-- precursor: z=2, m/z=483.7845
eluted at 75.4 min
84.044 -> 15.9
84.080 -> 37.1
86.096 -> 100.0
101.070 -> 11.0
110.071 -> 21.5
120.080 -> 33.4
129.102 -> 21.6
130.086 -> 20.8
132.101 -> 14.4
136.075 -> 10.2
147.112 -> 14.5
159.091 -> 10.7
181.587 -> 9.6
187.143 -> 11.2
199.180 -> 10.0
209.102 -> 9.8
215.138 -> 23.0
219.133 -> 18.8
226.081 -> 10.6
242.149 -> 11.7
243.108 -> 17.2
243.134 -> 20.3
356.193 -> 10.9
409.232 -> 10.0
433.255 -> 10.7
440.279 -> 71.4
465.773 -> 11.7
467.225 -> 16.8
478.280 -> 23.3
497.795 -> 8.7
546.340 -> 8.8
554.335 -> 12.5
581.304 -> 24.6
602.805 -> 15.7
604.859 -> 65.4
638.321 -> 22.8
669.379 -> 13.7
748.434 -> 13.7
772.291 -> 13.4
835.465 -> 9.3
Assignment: RLYITTSL 0.55
Precursor neutral mass: 965.554 Da
Marked peaks:
84.044 -> 15.9 = unknown
84.080 -> 37.1 = unknown
86.096 -> 100.0 = L/I immonium
101.070 -> 11.0 = unknown
110.071 -> 21.5 = unknown
120.080 -> 33.4 = unknown
129.102 -> 21.6 = unknown
130.086 -> 20.8 = unknown
132.101 -> 14.4 = y1
136.075 -> 10.2 = Y immonium
147.112 -> 14.5 = unknown
159.091 -> 10.7 = unknown
181.587 -> 9.6 = unknown
187.143 -> 11.2 = unknown
199.180 -> 10.0 = unknown
209.102 -> 9.8 = unknown
215.138 -> 23.0 = unknown
219.133 -> 18.8 = y2
226.081 -> 10.6 = unknown
242.149 -> 11.7 = unknown
243.108 -> 17.2 = unknown
243.134 -> 20.3 = unknown
356.193 -> 10.9 = unknown
409.232 -> 10.0 = b7-H2O++
433.255 -> 10.7 = b3
440.279 -> 71.4 = unknown
465.773 -> 11.7 = unknown
467.225 -> 16.8 = unknown
478.280 -> 23.3 = unknown
497.795 -> 8.7 = unknown
546.340 -> 8.8 = b4
554.335 -> 12.5 = unknown
581.304 -> 24.6 = unknown
602.805 -> 15.7 = unknown
604.859 -> 65.4 = unknown
638.321 -> 22.8 = unknown
669.379 -> 13.7 = unknown
748.434 -> 13.7 = b6
772.291 -> 13.4 = unknown
835.465 -> 9.3 = b7

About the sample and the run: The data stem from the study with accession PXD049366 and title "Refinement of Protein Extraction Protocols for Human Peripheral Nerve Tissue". The biological material was derived from Homo sapiens. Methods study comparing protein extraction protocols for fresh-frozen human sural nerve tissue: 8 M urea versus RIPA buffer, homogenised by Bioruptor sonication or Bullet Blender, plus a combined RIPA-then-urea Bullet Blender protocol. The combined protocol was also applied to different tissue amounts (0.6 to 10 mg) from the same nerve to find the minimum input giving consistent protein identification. The sample: material: sural nerve tissue, fresh frozen; extract: RIPA buffer then 8 M urea, Bullet Blender; dose: 4700 µg tissue. The protease used was trypsin. The measurements used Orbitrap Eclipse as the mass spectrometer and HCD for fragmentation.